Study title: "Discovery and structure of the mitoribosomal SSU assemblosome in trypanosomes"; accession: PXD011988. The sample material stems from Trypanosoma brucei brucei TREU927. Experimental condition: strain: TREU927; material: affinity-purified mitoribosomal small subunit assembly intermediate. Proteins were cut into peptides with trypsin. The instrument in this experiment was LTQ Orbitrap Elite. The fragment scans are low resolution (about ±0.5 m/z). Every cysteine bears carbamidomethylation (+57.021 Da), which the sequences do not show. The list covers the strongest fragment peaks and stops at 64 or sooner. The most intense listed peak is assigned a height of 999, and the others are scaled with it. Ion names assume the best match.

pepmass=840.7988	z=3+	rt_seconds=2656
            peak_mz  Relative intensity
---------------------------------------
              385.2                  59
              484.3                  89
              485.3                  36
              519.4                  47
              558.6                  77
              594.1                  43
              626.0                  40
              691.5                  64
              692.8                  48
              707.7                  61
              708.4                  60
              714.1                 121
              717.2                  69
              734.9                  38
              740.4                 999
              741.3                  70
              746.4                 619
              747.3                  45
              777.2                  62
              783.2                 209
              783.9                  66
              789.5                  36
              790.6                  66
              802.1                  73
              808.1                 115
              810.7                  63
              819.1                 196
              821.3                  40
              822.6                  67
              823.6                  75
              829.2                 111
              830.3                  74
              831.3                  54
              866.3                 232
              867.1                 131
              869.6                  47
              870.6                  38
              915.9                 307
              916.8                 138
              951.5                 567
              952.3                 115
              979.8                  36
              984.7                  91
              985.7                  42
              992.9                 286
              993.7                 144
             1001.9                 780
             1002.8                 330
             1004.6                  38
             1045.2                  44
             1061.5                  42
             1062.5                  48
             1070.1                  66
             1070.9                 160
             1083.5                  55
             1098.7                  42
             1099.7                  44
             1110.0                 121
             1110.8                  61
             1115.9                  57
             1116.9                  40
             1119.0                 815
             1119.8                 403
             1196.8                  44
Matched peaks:
866.3	y15++
915.9	y16++ +V
951.5	y17++ +A
1001.9	y18++ +T
1070.1	y19++ +H
714.1	y19+++
1119.0	y20++ +P
746.4	y20+++
519.4	b5
691.5	b7 +TA
790.6	b8 +V
808.1	y22+++ or b16++
992.9	y18-H2O++ or y18-NH3++
1110.0	y20-H2O++ or y20-NH3++
First choice: VGQPHTAVAQFVVAPLVTNYRPR (prob. 99%)
PTMs: none; Chemical formula: C115H182N34O30; Monoisotopic mass: 2519.3761 Da; Mass error: -0.6 ppm; Intensity explained: 45%; Neutral mass: 2519.375 Da; Order not fixed by the main ion series: V1-Q3, A9-R23